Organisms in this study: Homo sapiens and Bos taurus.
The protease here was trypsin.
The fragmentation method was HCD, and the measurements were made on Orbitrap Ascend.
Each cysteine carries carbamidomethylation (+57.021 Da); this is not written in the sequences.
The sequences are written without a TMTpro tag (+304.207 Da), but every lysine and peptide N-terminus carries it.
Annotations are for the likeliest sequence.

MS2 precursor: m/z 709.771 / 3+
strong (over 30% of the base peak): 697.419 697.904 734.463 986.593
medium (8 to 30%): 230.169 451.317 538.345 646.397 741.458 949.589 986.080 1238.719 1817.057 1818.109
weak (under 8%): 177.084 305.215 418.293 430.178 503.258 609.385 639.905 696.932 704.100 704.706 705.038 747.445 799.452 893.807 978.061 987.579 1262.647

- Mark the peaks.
  - y1 +K, 451.317
- y2 +S, 538.345
- y4 +PV, 734.463
- y8²⁺, 741.458
- b1 +L, 418.293
- b3 +ID, 646.397
- b4 +T, 747.445
- b6²⁺ +VK, 639.905
- b7²⁺ +D, 697.419
- precursor-NH3³⁺, 704.100

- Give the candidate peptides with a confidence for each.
  1. LIDTVKDPVSK: 0.99

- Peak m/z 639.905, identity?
  The ion observed at m/z 639.905 is b6²⁺. It represents the first 6 residues (LIDTVK), charge 2+.

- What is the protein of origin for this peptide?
  Casein kinase II subunit alpha' (CSNK2A2, P19784, Homo sapiens), residues 98 to 108; the same sequence is also encoded elsewhere (other genes: 1).

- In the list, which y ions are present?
  y1, y2, y4 and y8.